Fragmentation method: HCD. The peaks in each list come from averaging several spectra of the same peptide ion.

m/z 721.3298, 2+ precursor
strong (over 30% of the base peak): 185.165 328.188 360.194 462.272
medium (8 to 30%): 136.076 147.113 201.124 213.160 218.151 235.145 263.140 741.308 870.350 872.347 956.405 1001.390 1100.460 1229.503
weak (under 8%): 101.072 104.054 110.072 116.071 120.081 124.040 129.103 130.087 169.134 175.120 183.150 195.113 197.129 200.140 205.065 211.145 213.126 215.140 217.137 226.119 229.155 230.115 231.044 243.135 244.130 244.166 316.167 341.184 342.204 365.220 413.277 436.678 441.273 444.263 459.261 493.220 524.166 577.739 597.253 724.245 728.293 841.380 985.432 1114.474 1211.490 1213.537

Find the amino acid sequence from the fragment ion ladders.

Precursor (2+) at m/z 721.3298: neutral mass 1440.645 Da.

y ladder, read from the C-terminal end, beginning with water plus a proton (19.018):
y1 147.113: +128.095 = K
y2 218.151: +71.038 = A
y3 365.220: +147.069 = F
y4 462.272: +97.052 = P
y5 870.350: +408.078 = C(+305.07)
y6 1001.390: +131.040 = M
y7 1114.474: +113.084 = L/I
y8 1229.503: +115.029 = D
Difference between MH+ and the last y ion: 212.15 = a gap that may be L/I + V (this step gives no order)

With a proton (1.007) as the starting point, the b ladder from the N-terminus reads:
b2 213.160: +212.153 = a gap that may be L/I + V (this step gives no order)
b3 328.188: +115.028 = D
b4 441.273: +113.085 = L/I

Together the steps give {212.153}DLMC[Glutathione]PFAK, with each open stretch written as its mass. Any L could be I.

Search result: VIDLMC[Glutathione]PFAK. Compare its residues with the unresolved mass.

VI accounts for the 212.153 gap (calc. 212.152).
Calculated mass 1440.645 Da; observed 1440.645 Da.

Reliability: 0.99
Annotated peaks:
| m/z | ion |
|---|---|
| 147.113 | y1 |
| 218.151 | y2 |
| 365.220 | y3 |
| 462.272 | y4 |
| 870.350 | y5 |
| 1001.390 | y6 |
| 1114.474 | y7 |
| 1229.503 | y8 |
| 213.160 | b2 |
| 328.188 | b3 |
| 441.273 | b4 |
| 129.103 | y1-H2O |
| 130.087 | y1-NH3 |
| 200.140 | y2-H2O |
| 201.124 | y2-NH3 |
| 444.263 | y4-H2O |
| 1211.490 | y8-H2O |
| 185.165 | a2 |
| 413.277 | a4 |
| 316.167 | int. PFA |
| 342.204 | int. IDL |
| 724.245 | int. C[Glutathione]PFA |
| 104.054 | immonium M |
| 120.081 | immonium F |